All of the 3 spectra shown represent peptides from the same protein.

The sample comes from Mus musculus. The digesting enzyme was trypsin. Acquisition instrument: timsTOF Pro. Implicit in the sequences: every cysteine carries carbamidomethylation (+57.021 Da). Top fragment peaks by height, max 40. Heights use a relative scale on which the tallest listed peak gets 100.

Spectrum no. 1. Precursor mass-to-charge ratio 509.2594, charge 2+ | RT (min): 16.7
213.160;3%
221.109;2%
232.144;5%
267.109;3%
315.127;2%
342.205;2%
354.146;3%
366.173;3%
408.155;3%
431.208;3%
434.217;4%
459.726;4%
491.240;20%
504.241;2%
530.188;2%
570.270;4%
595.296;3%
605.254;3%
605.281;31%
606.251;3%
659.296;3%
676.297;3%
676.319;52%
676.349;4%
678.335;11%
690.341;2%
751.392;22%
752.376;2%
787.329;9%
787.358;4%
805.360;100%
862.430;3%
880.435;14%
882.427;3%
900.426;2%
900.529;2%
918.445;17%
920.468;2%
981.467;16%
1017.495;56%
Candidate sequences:
1. VLEANGAMGR [0.99]
Marked peaks:
213.160;3% <b2+>
221.109;2% <?>
232.144;5% <y2+>
267.109;3% <?>
315.127;2% <internal EAN>
342.205;2% <b3+>
354.146;3% <?>
366.173;3% <?>
408.155;3% <?>
431.208;3% <?>
434.217;4% <y4+>
459.726;4% <y9++>
491.240;20% <y5+>
504.241;2% <?>
530.188;2% <?>
570.270;4% <?>
595.296;3% <?>
605.254;3% <?>
605.281;31% <y6+>
606.251;3% <?>
659.296;3% <y7-NH3+>
676.297;3% <?>
676.319;52% <y7+>
676.349;4% <?>
678.335;11% <?>
690.341;2% <?>
751.392;22% <?>
752.376;2% <?>
787.329;9% <?>
787.358;4% <y8-H2O+>
805.360;100% <y8+>
862.430;3% <?>
880.435;14% <?>
882.427;3% <?>
900.426;2% <y9-H2O+>
900.529;2% <?>
918.445;17% <y9+>
920.468;2% <?>
981.467;16% <?>
1017.495;56% <?>

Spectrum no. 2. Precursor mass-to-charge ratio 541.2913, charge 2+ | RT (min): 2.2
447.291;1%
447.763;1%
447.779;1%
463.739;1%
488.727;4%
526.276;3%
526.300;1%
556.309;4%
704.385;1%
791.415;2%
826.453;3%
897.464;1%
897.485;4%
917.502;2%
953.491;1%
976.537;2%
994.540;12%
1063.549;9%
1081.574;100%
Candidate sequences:
1. SPANRPPASGK [0.99]
Marked peaks:
447.291;1% <?>
447.763;1% <?>
447.779;1% <?>
463.739;1% <?>
488.727;4% <?>
526.276;3% <b5+>
526.300;1% <?>
556.309;4% <y6+>
704.385;1% <?>
791.415;2% <b8+>
826.453;3% <y8+>
897.464;1% <?>
897.485;4% <y9+>
917.502;2% <?>
953.491;1% <?>
976.537;2% <y10-H2O+>
994.540;12% <y10+>
1063.549;9% <?>
1081.574;100% <precursor+>

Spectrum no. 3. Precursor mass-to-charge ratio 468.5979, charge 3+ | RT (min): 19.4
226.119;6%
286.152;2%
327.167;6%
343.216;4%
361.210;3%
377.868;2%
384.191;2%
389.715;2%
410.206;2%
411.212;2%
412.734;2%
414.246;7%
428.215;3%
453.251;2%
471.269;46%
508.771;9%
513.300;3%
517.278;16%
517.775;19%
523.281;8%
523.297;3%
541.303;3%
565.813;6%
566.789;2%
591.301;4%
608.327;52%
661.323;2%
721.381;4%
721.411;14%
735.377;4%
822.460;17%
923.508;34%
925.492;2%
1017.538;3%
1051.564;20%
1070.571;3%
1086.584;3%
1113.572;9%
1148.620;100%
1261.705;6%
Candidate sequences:
1. AALPQTTIHGAPAR [0.99]
Marked peaks:
226.119;6% <internal PQ>
286.152;2% <?>
327.167;6% <internal PQT>
343.216;4% <?>
361.210;3% <y7++>
377.868;2% <?>
384.191;2% <?>
389.715;2% <?>
410.206;2% <?>
411.212;2% <?>
412.734;2% <?>
414.246;7% <y4+>
428.215;3% <internal PQTT>
453.251;2% <y9-H2O++>
471.269;46% <y5+>
508.771;9% <?>
513.300;3% <?>
517.278;16% <y10-H2O++>
517.775;19% <y10-NH3++>
523.281;8% <?>
523.297;3% <?>
541.303;3% <internal PQTTI>
565.813;6% <y11-H2O++>
566.789;2% <?>
591.301;4% <y6-NH3+>
608.327;52% <y6+>
661.323;2% <?>
721.381;4% <?>
721.411;14% <y7+>
735.377;4% <?>
822.460;17% <y8+>
923.508;34% <y9+>
925.492;2% <?>
1017.538;3% <?>
1051.564;20% <y10+>
1070.571;3% <?>
1086.584;3% <?>
1113.572;9% <?>
1148.620;100% <y11+>
1261.705;6% <y12+>

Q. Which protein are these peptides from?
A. Proline rich 36 (Prr36, E9PV26).

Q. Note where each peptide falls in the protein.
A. VLEANGAMGR (46-55), AALPQTTIHGAPAR (100-113), SPANRPPASGK (121-131).

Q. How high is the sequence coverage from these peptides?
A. The covered part amounts to 35 of 1098 residues (3%).